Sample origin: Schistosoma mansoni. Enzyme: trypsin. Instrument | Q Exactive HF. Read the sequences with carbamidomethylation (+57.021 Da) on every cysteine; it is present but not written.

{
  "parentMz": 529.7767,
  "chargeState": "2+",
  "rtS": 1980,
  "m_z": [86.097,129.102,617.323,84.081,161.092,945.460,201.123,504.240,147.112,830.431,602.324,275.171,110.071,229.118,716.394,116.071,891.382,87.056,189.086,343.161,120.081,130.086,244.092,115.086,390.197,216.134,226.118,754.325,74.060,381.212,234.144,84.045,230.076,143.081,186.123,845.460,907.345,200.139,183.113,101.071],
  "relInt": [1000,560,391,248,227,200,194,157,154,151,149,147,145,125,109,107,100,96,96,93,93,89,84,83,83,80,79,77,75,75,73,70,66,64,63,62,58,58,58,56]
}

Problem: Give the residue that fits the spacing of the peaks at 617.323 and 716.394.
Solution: They sit 99.071 apart, and that matches valine (V) (residue mass 99.068).

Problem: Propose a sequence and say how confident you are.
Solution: {"IDNVLNDGAK": "99%"}

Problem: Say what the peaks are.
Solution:
immonium L/I	86.097
y(1)-H2O	129.102
y(6)	617.323
immonium K-NH3	84.081
y(9)	945.460
a(2)	201.123
y(5)	504.240
y(1)	147.112
y(8)	830.431
y(3)	275.171
b(2)	229.118
y(7)	716.394
immonium N	87.056
b(3)	343.161
y(1)-NH3	130.086
int DGA	244.092
y(4)	390.197
int DN	230.076
y(2)-H2O	200.139